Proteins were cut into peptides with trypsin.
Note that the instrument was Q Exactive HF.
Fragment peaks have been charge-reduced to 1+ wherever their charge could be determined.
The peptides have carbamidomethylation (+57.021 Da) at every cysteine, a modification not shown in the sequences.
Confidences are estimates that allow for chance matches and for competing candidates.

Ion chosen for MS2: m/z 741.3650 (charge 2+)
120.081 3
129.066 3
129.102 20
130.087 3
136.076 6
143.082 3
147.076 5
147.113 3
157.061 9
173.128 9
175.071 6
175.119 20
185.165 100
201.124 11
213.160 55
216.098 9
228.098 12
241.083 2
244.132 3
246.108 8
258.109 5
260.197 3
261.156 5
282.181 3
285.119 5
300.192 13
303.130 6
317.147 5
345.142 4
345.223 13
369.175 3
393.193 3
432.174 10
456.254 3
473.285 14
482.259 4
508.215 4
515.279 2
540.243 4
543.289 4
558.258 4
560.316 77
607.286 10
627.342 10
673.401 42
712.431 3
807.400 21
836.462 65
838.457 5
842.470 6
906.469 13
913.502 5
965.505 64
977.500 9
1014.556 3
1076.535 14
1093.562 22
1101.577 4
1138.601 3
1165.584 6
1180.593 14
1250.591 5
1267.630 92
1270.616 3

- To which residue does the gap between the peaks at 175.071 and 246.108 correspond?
  Gap: 71.037 | Match: alanine (A) | Residue mass: 71.037

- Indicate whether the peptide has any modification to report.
  Yes (oxidation on M14).

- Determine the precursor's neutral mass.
  1480.715 Da, i.e. (m/z − 1.00728) × 2.

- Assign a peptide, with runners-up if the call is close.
  SSAASTAVSIVDAM[Oxidation]R
P(correct): 0.99

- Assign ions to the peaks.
  807.400 is y(7), 175.119 is y(1), 906.469 is y(8), 228.098 is b(3)-H2O, 607.286 is y(5), 977.500 is y(9), 157.061 is b(2)-H2O, 246.108 is b(3), 842.470 is y(8)-CH4SO, 1165.584 is y(11), 175.071 is b(2), 317.147 is b(4), 147.076 is a(2), 508.215 is y(4), 543.289 is y(5)-CH4SO, 558.258 is b(7)-H2O, 1014.556 is y(10)-CH4SO, 393.193 is y(3)

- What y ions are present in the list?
  y1, y3, y4, y5, y7, y8, y9 and y11.

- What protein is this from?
  malate dehydrogenase (NADP(+)) (LOC100837587, I1I014), residues 330 to 344.